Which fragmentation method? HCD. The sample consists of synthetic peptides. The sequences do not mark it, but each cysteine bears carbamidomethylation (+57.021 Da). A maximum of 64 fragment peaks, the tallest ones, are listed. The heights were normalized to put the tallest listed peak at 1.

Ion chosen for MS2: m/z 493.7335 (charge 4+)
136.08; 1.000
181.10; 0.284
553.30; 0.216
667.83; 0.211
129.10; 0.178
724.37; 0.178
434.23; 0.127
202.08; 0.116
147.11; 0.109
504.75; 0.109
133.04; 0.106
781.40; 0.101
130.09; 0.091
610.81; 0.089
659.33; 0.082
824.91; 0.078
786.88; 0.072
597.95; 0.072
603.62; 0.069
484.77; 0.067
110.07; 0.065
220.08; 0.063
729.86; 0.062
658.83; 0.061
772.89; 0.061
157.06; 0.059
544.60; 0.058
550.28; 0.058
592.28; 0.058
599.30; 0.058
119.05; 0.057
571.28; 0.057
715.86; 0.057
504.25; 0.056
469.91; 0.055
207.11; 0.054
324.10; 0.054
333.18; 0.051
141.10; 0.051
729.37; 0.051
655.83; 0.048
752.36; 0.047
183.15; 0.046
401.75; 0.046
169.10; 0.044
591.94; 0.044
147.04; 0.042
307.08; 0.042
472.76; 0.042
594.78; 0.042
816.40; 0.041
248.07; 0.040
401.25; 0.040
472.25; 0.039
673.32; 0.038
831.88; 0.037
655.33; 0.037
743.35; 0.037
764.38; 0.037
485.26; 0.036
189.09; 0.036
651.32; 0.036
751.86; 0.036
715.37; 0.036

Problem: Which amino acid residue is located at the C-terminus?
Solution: Lysine [K].

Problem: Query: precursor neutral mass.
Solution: Computed: 1970.905 Da. Method: (m/z − 1.00728) × 4.

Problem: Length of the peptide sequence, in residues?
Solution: 16 residues long.

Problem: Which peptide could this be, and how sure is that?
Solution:
1. YCSNLNDHQRIHTGEK (almost certain)

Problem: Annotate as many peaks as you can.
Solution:
imm(H) 110.07
y1-H2O 129.10
y1-NH3 130.09
imm(C(cam)) 133.04
imm(Y) 136.08
y1 147.11
int(SN) 202.08
int(CS-CO) 220.08
int(CS) 248.07
b2 324.10
y3 333.18
y4 434.23
y8++ 484.77
y14+++ 550.28
y9++ 553.30
y5 571.28
y15+++ 603.62
y10++ 610.81
y11-H2O++ 658.83
y11-H2O++ 13C 659.33
y11++ 667.83
y12-H2O++ 715.37
y12-NH3++ 715.86
y12++ 724.37
y13-NH3++ 772.89
y13++ 781.40
y14-NH3++ 816.40
y14++ 824.91

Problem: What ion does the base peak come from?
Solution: The ion observed at m/z 136.08 is imm(Y). It represents the immonium ion of tyrosine.

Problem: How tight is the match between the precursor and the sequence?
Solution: Since the calculated m/z is 493.7327, the error works out to +1.6 ppm.

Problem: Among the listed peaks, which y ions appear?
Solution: y1, y3, y4, y5, y8, y9, y10, y11, y12, y13, y14 and y15.